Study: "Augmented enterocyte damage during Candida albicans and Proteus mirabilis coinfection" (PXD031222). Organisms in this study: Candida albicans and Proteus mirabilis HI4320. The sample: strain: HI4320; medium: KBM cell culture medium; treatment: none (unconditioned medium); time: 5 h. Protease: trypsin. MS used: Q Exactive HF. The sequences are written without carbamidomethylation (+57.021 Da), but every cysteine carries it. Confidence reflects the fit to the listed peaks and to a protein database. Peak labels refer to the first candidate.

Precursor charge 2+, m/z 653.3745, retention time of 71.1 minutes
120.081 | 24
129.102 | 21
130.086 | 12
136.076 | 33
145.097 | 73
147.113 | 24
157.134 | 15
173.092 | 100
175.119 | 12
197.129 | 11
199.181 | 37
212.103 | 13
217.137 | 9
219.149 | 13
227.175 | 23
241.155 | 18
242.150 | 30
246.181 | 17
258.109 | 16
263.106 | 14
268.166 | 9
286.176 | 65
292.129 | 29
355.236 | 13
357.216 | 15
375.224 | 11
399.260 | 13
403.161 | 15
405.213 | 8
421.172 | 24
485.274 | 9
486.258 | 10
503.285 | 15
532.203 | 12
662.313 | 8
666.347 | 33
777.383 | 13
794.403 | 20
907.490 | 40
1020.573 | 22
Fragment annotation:
147.113 → y1
246.181 → y2
375.224 → y3
503.285 → y4
666.347 → y5
794.403 → y6
907.490 → y7
1020.573 → y8
173.092 → b2
286.176 → b3
399.260 → b4
129.102 → y1-H2O
130.086 → y1-NH3
357.216 → y3-H2O
485.274 → y4-H2O
486.258 → y4-NH3
777.383 → y6-NH3
268.166 → b3-H2O
145.097 → a2
199.181 → int II-CO
227.175 → int II
242.150 → int LQ
258.109 → int QE
292.129 → int QY
355.236 → int ILQ
403.161 → int YQE-H2O
405.213 → int LQY
421.172 → int YQE
136.076 → Imm-Y
Possible identities:
1) TAIILQYQEVK (99%)
Mods: none
Elemental formula: C60H100N14O18
Calculated monoisotopic mass: 1304.7340 Da
Error: +0.3 ppm
Explained intensity: 83%
Bond coverage: 9 of 10
Precursor neutral mass: 1304.734 Da